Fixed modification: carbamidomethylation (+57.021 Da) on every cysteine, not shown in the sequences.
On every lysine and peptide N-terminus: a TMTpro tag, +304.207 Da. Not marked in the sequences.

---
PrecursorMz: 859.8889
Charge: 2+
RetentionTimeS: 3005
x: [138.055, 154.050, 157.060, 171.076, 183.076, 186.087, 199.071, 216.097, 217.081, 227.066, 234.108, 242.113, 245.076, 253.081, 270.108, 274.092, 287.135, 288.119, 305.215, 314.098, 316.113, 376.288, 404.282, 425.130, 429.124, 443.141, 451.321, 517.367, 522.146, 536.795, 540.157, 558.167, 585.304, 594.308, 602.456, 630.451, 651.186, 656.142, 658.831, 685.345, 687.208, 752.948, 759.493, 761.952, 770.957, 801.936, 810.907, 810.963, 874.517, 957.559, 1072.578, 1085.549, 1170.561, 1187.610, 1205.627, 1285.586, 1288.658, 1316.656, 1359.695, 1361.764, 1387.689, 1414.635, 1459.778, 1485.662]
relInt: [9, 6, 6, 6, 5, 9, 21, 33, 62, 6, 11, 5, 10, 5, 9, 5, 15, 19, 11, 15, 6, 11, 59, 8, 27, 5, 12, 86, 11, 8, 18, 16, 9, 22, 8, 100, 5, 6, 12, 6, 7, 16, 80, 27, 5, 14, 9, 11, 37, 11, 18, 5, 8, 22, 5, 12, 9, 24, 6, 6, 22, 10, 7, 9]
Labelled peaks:
  234.108 y2
  404.282 b1
  517.367 b2
  630.451 b3
  759.493 b4
  874.517 b5
  1170.561 b7
  1285.586 b8
  1414.635 b9
  1485.662 b10
  216.097 y2-H2O
  217.081 y2-NH3
  287.135 y3-H2O
  288.119 y3-NH3
  957.559 b6-H3PO4
  1072.578 b7-H3PO4
  1187.610 b8-H3PO4
  1316.656 b9-H3PO4
  1387.689 b10-H3PO4
  376.288 a1
  602.456 a3
  810.907 precursor-H3PO4^2
  186.087 int(AN)
  227.066 int(ED-H2O)
  245.076 int(ED)
  316.113 int(DEA)
  305.215 cleaved tag
Peptide matches:
  VLIEDT(+79.97)DDEANT (confident)
Mods: phosphorylation on T6; Formula: C62[13C]7H113N14[15N]2O32P; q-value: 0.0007; Organism: Homo sapiens; Observed mass: 1717.763 Da; Order not fixed by the main ion series: T6-D7, N11-T12

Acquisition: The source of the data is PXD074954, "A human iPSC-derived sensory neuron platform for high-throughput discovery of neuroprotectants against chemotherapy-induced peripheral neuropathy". Material from Homo sapiens was analysed. Sample details: run type: fraction series; extract: Fe-NTA phosphopeptide enrichment; fraction: 14. Cleaved with trypsin. Fragmentation was carried out by HCD, with Orbitrap Ascend as the instrument.